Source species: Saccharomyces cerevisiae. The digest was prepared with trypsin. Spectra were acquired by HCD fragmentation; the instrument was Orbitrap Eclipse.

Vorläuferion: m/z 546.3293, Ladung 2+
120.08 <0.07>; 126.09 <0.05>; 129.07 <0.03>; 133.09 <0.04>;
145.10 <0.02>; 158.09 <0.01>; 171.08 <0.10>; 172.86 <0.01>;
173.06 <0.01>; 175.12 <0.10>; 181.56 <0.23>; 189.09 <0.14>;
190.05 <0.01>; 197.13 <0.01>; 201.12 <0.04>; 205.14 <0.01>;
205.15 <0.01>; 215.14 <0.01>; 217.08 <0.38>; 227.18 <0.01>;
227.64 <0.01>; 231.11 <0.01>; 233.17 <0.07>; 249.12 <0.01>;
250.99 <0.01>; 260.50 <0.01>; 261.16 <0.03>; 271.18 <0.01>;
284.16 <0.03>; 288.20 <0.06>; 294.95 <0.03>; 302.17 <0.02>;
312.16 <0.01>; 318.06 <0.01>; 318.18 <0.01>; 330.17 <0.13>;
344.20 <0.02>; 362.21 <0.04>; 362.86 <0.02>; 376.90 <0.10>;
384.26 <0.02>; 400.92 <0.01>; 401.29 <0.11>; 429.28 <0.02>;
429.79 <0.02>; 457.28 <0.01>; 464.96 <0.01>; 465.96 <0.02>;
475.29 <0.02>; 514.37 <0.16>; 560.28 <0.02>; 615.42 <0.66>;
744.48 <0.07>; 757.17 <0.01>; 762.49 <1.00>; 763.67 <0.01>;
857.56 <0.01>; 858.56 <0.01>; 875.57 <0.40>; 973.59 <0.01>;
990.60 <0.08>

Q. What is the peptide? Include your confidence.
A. TDIFTLLLR
ID confidence: 99%
Not ruled out: nothing close

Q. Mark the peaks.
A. 762.49 [y6], 615.42 [y5], 875.57 [y7], 217.08 [b2], 514.37 [y4], 189.09 [a2], 330.17 [b3], 401.29 [y3], 175.12 [y1], 990.60 [y8], 744.48 [y6-H2O], 233.17 [IF-CO internal], 120.08 [immonium F], 288.20 [y2], 362.21 [IFT internal], 261.16 [IF internal], 344.20 [IFT-H2O internal], 560.28 [b5-H2O], 475.29 [IFTL internal], 384.26 [y3-NH3], 429.79 [y7-H2O++ isotope], 302.17 [a3], 429.28 [y7-H2O++], 857.56 [y7-H2O], 312.16 [b3-H2O], 215.14 [TL internal], 197.13 [TL-H2O internal], 249.12 [FT internal], 227.18 [LL internal], 231.11 [FT-H2O internal], 271.18 [y2-NH3], 158.09 [y1-NH3]